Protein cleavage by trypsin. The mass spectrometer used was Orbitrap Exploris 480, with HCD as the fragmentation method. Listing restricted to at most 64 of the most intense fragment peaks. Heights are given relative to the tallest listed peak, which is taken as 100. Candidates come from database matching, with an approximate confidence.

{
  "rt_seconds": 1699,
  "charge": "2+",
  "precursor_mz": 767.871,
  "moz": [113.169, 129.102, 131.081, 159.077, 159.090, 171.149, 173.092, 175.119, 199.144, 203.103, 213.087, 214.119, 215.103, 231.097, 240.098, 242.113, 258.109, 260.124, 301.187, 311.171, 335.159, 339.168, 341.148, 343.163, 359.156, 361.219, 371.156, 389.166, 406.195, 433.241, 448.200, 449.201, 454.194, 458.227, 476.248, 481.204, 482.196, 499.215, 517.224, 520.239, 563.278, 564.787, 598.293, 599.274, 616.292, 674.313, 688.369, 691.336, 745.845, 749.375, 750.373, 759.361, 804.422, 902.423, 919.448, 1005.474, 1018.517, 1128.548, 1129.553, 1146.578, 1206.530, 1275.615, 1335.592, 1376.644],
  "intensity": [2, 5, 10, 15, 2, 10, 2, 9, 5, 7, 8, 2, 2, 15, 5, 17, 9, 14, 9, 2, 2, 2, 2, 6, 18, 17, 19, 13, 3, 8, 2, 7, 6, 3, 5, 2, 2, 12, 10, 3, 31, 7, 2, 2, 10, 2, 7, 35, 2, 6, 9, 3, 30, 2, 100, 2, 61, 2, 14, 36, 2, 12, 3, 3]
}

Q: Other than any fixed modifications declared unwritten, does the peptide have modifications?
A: Yes. Reportable: deamidation on N11.

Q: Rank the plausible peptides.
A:
1. SATEQVDLQSN[+0.9840]SVR [99%]

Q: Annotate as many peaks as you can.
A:
131.081,a2
159.077,b2
173.092,int AT
175.119,y1
203.103,int TE-28
213.087,int TE-18
215.103,int VD
231.097,int TE
240.098,int EQ-18
242.113,b3-18
258.109,int EQ
260.124,b3
341.148,int TEQ-18
343.163,int QVD
359.156,int TEQ
361.219,y3
371.156,b4-18
389.166,b4
458.227,int TEQV
476.248,y4
499.215,b5-18
517.224,b5
563.278,y5
564.787,y10-18^2
616.292,b6
674.313,y6-17
691.336,y6
759.361,prec-17^2
804.422,y7
902.423,y8-17
919.448,y8
1018.517,y9
1129.553,y10-17
1146.578,y10
1275.615,y11